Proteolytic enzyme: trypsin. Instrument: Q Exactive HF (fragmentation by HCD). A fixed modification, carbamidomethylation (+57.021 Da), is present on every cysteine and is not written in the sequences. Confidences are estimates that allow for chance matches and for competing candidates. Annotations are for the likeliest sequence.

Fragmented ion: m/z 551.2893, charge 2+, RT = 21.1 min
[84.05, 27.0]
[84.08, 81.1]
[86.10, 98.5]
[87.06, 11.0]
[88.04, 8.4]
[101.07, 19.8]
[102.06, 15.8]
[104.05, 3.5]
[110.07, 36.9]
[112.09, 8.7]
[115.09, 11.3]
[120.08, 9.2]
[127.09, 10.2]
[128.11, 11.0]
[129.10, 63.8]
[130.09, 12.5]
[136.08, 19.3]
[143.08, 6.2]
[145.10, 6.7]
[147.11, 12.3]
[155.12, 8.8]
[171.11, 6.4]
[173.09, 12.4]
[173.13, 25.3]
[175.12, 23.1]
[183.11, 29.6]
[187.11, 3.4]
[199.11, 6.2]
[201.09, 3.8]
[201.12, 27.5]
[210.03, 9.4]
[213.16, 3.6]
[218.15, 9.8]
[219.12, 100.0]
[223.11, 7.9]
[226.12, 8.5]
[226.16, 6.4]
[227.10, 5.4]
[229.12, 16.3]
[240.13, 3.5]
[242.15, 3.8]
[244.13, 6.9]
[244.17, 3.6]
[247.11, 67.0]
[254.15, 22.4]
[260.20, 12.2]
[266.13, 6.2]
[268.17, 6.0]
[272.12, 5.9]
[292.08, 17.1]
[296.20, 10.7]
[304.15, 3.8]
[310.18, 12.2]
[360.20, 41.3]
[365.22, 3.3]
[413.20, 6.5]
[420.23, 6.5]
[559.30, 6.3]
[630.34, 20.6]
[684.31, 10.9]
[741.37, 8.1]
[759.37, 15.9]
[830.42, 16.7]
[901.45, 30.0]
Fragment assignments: 147.11 y1 +K, 218.15 y2 +A, 365.22 y3 +F, 559.30 y5 +GH, 630.34 y6 +A, 759.37 y7 +Q(deam), 830.42 y8 +A, 901.45 y9 +A, 201.12 b2 +VT, 129.10 y1-H2O, 130.09 y1-NH3, 183.11 b2-H2O, 254.15 b3-H2O, 173.13 a2, 244.17 a3, 226.12 internal TAA-H2O, 244.13 internal TAA, 266.13 internal AGH, 272.12 internal AAQ(deam), 84.08 immonium K-NH3, 110.07 immonium H, 120.08 immonium F
Candidate: VTAAQ(deam)AGHFAK
ID confidence: very high
Modifications: deamidation on Q5 | Calculated mass: 1100.5615 Da | Precursor error: +2.3 ppm | Bond coverage: 8 of 10 | Neutral mass: 1100.564 Da | Order taken from the database: V1-T2, G7-H8